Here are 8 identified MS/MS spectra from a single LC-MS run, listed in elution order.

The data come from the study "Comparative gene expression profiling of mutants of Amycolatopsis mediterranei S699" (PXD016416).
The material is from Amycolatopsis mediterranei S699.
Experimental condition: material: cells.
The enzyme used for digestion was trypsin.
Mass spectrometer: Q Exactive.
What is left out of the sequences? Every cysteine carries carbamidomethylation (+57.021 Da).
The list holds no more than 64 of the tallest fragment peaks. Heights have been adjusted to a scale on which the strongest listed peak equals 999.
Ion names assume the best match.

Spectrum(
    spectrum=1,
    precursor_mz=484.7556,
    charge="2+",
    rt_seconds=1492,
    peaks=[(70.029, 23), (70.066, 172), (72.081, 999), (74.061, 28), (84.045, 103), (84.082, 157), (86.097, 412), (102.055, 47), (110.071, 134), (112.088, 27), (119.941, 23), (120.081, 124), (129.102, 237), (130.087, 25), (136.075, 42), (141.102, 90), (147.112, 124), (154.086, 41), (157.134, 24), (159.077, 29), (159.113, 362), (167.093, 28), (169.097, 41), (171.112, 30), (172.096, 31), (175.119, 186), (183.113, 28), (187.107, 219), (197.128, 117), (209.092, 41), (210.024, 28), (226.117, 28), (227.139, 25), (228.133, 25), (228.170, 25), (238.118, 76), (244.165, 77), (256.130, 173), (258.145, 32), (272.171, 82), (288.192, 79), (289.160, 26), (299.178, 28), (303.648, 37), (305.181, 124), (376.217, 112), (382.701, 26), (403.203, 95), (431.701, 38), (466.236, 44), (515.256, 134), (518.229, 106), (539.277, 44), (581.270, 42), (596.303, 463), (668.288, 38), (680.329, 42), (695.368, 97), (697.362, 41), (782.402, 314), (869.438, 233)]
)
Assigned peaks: 72.081 (Imm-V), 74.061 (Imm-T), 84.082 (Imm-K-NH3), 129.102 (y1-H2O), 130.087 (y1-NH3), 136.075 (Imm-Y), 147.112 (y1), 159.077 (internal-GT), 159.113 (a2), 169.097 (b2-H2O), 187.107 (b2), 256.130 (b3-H2O), 305.181 (y3), 376.217 (y4), 382.701 (y8-H2O++), 539.277 (y5), 596.303 (y6), 695.368 (y7), 782.402 (y8), 869.438 (y9)
Leading candidate: VSSVGYAGTK
P(correct): 0.99
Calculated mass: 967.4975 Da
Bond coverage: 8 of 9

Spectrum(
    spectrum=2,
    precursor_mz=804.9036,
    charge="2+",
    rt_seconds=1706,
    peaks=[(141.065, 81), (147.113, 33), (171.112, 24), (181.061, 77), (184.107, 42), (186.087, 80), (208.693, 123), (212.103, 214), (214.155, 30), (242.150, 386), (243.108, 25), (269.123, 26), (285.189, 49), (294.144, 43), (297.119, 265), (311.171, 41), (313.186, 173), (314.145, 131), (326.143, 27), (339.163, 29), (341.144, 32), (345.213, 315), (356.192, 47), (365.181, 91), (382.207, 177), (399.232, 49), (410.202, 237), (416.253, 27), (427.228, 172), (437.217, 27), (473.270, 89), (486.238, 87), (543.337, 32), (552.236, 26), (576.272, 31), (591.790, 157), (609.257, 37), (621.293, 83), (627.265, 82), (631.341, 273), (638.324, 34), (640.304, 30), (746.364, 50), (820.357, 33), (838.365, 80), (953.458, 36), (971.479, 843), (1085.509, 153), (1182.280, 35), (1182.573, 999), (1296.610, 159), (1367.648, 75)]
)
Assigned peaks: 147.113 (y1), 171.112 (internal-GI), 184.107 (internal-NP-CO), 186.087 (internal-AN), 212.103 (internal-NP), 214.155 (a3), 242.150 (b3), 285.189 (a4), 313.186 (b4), 326.143 (internal-NPN), 341.144 (internal-PQD), 345.213 (y3), 356.192 (internal-GIAN), 399.232 (a5), 410.202 (b5-NH3), 416.253 (y4), 427.228 (b5), 473.270 (y5), 486.238 (y10++), 552.236 (internal-PNPQD), 591.790 (y12++), 609.257 (internal-PNPQDG), 621.293 (b7-NH3), 631.341 (y7), 638.324 (b7), 640.304 (y13-NH3++), 746.364 (y8), 953.458 (y10-H2O), 971.479 (y10), 1085.509 (y11), 1182.573 (y12), 1296.610 (y13), 1367.648 (y14)
Leading candidate: AGIANPNPQDGTGAPTK
P(correct): 0.99
Calculated mass: 1607.7903 Da
Bond coverage: 11 of 16

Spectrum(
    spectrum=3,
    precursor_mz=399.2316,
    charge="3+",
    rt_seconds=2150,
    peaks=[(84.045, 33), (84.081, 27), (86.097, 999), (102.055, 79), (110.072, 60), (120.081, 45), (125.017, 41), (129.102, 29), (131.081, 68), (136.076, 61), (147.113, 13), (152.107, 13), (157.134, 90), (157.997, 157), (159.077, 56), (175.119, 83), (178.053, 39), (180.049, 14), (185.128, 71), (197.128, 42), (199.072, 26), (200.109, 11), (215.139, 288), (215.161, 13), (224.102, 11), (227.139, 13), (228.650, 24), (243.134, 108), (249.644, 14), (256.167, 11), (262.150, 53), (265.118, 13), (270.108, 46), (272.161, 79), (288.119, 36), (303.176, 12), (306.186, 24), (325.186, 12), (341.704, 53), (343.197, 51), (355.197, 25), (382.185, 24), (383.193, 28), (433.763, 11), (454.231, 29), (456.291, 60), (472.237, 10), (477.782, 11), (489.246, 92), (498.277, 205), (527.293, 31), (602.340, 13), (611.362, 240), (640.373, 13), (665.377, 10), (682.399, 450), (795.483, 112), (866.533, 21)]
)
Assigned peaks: 84.045 (Imm-E-H2O), 86.097 (Imm-L/I), 102.055 (Imm-E), 110.072 (Imm-H), 131.081 (internal-SA-CO), 157.134 (internal-AI-CO), 159.077 (internal-SA), 175.119 (y1), 185.128 (internal-AI), 200.109 (y3++), 215.139 (a2), 243.134 (b2), 249.644 (y4++), 256.167 (internal-AIA), 262.150 (y2), 270.108 (internal-ESA-H2O), 272.161 (internal-SAI), 288.119 (internal-ESA), 306.186 (y5++), 341.704 (y6++), 343.197 (internal-SAIA), 382.185 (y3-NH3), 383.193 (b4-H2O), 433.763 (y8++), 498.277 (y4), 611.362 (y5), 665.377 (y6-NH3), 682.399 (y6), 795.483 (y7)
Leading candidate: LESAIALVHSR
P(correct): 0.99
Calculated mass: 1194.6721 Da
Bond coverage: 9 of 10

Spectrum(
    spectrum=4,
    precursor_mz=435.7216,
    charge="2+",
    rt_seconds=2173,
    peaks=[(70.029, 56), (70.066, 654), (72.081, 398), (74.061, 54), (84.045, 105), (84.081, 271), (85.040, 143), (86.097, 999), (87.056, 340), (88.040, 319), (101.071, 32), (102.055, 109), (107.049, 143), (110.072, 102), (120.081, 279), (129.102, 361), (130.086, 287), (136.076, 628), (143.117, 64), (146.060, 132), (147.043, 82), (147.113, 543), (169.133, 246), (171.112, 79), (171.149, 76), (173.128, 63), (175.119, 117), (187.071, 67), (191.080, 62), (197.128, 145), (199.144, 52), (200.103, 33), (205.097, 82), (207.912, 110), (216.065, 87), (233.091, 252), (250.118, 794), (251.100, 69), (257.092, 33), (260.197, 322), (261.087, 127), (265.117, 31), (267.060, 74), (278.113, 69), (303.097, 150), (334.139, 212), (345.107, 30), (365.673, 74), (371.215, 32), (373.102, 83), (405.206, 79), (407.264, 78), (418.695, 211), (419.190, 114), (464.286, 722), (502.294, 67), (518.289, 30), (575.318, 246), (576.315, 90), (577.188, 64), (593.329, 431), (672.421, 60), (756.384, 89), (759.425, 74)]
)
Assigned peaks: 84.045 (Imm-E-H2O), 84.081 (Imm-K-NH3), 86.097 (Imm-L/I), 87.056 (a1), 102.055 (Imm-E), 120.081 (Imm-F), 129.102 (y1-H2O), 130.086 (y1-NH3), 136.076 (Imm-Y), 147.113 (y1), 187.071 (internal-EG), 205.097 (internal-GF), 250.118 (a2), 260.197 (y2), 261.087 (b2-NH3), 278.113 (b2), 334.139 (internal-EGF), 407.264 (y3), 464.286 (y4), 575.318 (y5-H2O), 593.329 (y5), 756.384 (y6)
Leading candidate: NYEGFLK
P(correct): 0.99
Calculated mass: 869.4283 Da
Bond coverage: 6 of 6

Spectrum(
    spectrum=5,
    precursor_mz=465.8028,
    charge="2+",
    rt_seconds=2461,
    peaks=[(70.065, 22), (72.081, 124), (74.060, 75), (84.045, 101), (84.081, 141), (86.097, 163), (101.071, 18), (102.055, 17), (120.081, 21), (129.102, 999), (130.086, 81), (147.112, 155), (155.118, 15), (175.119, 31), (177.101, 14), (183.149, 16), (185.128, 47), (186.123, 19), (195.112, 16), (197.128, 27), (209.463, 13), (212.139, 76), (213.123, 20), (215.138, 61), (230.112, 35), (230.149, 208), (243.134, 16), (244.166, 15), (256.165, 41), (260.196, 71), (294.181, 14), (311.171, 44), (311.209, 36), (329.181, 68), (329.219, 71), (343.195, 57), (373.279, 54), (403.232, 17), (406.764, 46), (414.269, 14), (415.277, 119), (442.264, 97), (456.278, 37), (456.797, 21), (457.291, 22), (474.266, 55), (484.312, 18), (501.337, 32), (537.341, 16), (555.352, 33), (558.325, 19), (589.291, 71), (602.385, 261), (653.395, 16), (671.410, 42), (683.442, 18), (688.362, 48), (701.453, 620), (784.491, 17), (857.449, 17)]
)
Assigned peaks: 72.081 (Imm-V), 74.060 (a1), 84.045 (Imm-Q-NH3), 84.081 (Imm-K-NH3), 86.097 (Imm-L/I), 101.071 (Imm-Q), 129.102 (y1-H2O), 130.086 (y1-NH3), 147.112 (y1), 212.139 (b2-H2O), 213.123 (b2-NH3), 230.112 (internal-TQ), 230.149 (b2), 260.196 (y2), 311.171 (internal-VTQ-H2O), 311.209 (b3-H2O), 329.181 (internal-VTQ), 329.219 (b3), 343.195 (internal-TQL), 373.279 (y3), 406.764 (y7-NH3++), 415.277 (y7++), 442.264 (internal-VTQL), 456.278 (internal-TQLL), 456.797 (p-H2O++), 457.291 (p-NH3++), 484.312 (y4-NH3), 501.337 (y4), 558.325 (b5), 602.385 (y5), 653.395 (b6-H2O), 671.410 (b6), 683.442 (y6-H2O), 701.453 (y6), 784.491 (b7)
Leading candidate: TKVTQLLK
P(correct): 0.99
Calculated mass: 929.5910 Da
Bond coverage: 7 of 7

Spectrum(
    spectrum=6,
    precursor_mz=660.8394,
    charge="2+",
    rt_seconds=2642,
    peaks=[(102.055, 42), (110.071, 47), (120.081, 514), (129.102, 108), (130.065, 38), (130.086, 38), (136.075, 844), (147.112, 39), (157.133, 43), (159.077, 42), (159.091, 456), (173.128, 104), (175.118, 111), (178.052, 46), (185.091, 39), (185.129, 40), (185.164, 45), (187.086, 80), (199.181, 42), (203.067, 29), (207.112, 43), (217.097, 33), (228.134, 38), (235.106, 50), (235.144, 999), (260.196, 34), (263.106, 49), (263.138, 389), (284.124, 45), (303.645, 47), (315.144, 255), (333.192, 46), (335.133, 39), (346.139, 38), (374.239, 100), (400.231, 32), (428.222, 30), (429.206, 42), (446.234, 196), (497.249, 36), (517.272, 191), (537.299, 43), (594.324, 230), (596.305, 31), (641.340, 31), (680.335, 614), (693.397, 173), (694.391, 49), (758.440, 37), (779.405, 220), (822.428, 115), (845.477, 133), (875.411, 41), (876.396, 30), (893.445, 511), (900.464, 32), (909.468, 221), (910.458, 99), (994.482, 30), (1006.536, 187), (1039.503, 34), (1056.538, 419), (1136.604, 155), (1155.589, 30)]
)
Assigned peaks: 136.075 (Imm-Y), 159.091 (Imm-W), 175.118 (y1), 185.091 (internal-PS), 207.112 (internal-YA-CO), 228.134 (internal-LN), 235.106 (internal-YA), 315.144 (b3), 428.222 (y4-H2O), 429.206 (y4-NH3), 446.234 (y4), 517.272 (y5), 641.340 (b6), 680.335 (y6), 779.405 (y7), 893.445 (y8), 1006.536 (y9)
Leading candidate: AGWLNVYAPSSR
P(correct): 0.99
Calculated mass: 1319.6622 Da
Bond coverage: 7 of 11
Further peaks fit a co-eluting peptide: YVFSEVGYNLK/2 at m/z 659.84, with 147.112 (y1), 260.196 (y2), 263.138 (b2), 374.239 (y3), 537.299 (y4), 594.324 (y5), 822.428 (y7), 909.468 (y8), 1056.538 (y9)

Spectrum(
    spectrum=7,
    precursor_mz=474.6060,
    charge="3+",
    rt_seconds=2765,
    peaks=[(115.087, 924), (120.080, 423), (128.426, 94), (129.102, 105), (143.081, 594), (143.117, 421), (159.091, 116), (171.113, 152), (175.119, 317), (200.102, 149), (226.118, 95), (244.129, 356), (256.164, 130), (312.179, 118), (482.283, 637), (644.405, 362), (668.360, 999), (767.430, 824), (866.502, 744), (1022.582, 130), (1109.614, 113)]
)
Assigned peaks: 115.087 (a2), 143.081 (b2), 143.117 (internal-GL-CO), 159.091 (Imm-W), 171.113 (internal-GL), 175.119 (y1), 200.102 (b3), 226.118 (internal-SGV-H2O), 244.129 (internal-SGV), 256.164 (internal-GVV), 312.179 (y2), 482.283 (y4), 668.360 (y5), 767.430 (y6), 866.502 (y7), 1022.582 (y9), 1109.614 (y10)
Leading candidate: AAGLSGVVVWGLHR
P(correct): 0.99
Calculated mass: 1420.7939 Da
Bond coverage: 10 of 13

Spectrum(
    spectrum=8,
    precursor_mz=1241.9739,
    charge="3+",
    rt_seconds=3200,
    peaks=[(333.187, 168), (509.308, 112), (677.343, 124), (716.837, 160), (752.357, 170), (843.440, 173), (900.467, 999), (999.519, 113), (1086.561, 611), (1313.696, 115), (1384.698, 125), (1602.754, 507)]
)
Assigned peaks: 333.187 (y3), 509.308 (internal-PAVGLA), 677.343 (b7), 716.837 (b14++), 752.357 (b15++), 843.440 (y7), 900.467 (y8), 999.519 (y9), 1086.561 (y10), 1313.696 (y12), 1602.754 (b16)
Leading candidate: TGQPGHVEPSEIAEAVPAVGLAQTANISVGPNWIGTR
P(correct): 0.90
Calculated mass: 3722.9016 Da
Bond coverage: 10 of 36